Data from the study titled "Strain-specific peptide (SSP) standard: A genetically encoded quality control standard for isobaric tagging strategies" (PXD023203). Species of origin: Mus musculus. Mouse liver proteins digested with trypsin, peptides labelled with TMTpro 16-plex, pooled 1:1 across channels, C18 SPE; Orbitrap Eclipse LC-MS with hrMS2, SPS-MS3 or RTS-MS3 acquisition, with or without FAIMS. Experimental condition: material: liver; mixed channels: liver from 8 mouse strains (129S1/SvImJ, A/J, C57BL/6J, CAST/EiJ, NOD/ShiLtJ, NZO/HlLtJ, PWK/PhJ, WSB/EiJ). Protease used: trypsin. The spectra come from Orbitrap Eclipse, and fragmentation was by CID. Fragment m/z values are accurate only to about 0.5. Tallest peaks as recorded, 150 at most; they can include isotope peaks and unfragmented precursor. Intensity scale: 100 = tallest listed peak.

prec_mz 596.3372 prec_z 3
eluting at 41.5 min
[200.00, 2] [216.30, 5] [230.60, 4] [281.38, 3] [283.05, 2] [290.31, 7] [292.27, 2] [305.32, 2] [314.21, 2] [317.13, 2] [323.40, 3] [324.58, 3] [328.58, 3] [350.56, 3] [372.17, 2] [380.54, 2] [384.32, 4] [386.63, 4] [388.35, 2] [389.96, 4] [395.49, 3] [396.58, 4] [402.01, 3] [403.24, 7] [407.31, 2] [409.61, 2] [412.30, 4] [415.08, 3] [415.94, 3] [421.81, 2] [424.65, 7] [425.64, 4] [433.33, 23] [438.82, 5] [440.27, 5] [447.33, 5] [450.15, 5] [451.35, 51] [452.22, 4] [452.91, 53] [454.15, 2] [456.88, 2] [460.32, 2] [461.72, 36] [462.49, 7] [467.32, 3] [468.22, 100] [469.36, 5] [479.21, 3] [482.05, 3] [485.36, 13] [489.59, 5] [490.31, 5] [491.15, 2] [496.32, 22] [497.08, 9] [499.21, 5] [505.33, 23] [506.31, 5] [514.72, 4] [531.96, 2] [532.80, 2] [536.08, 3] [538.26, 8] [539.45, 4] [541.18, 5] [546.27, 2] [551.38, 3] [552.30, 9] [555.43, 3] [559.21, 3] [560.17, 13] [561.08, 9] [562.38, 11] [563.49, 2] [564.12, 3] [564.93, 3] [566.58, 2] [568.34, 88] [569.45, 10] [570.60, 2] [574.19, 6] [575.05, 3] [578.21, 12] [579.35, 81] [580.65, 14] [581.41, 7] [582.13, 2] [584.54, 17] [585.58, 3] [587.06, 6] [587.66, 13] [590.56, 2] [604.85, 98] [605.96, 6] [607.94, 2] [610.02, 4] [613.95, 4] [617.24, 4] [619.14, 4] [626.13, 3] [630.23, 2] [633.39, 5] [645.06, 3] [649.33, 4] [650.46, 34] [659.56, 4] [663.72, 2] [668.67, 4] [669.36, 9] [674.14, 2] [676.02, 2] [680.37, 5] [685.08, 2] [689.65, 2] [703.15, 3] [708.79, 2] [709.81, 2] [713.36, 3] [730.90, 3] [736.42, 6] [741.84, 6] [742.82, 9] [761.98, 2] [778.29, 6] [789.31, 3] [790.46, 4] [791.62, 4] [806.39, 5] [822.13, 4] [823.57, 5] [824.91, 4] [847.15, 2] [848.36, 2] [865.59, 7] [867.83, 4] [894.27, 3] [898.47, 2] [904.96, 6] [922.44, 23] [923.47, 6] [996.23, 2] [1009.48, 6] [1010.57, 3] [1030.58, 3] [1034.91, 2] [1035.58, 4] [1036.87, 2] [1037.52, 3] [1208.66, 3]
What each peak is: 433.33: y1-H2O or y5++; 451.35: y1; 452.22: y1 isotope; 452.91: b7-H2O++; 461.72: b7++; 496.32: b8-H2O++; 505.33: b8++; 562.38: b3; 563.49: b3 isotope; 578.21: y8++; 579.35: y2; 604.85: b10++; 650.46: y3; 736.42: b5; 865.59: y5; 922.44: b7; 923.47: b7 isotope; 1009.48: b8; 1010.57: b8 isotope; 1208.66: b10
Hits: {"[TMTpro]-TGVACSVSQAQK[TMTpro]": "99%"}
Theoretical neutral mass: 1785.9904 Da; Explained intensity: 41%; Measured neutral mass: 1785.990 Da; Order taken from the database: T1-V3, S6-V7